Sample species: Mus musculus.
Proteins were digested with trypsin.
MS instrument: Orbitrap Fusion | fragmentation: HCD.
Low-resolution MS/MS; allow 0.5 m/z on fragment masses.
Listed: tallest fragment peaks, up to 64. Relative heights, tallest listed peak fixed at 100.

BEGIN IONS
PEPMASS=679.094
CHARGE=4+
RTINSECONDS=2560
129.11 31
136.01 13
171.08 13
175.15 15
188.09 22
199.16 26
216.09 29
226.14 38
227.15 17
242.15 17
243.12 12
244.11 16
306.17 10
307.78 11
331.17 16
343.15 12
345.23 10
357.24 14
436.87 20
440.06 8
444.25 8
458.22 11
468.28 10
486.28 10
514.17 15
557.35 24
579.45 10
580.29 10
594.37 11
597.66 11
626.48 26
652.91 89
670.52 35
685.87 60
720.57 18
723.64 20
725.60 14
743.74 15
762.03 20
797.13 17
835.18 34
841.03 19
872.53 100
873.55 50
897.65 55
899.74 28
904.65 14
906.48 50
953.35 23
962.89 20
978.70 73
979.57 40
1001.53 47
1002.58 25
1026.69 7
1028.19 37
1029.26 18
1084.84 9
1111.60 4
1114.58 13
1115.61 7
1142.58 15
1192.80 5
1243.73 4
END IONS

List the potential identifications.
NTTNDLVSAETQSTPKPWEVRPSR
Chance of being right: 0.99
Not ruled out: -

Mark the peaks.
y1 = 175.15 | a2 = 188.09 | b2-NH3 = 199.16 | b2 = 216.09 | y2-H2O = 244.11 | y5++ = 307.78 | y14+++ = 557.35 | y10++ = 626.48 | y17+++ = 652.91 | y18+++ = 685.87 | y12++ = 720.57 | y20+++ = 762.03 | y14++ = 835.18 | y15++ = 899.74 | y17++ = 978.70 | y8 = 1026.69 | y18++ = 1028.19 | y19++ = 1084.84 | y20++ = 1142.58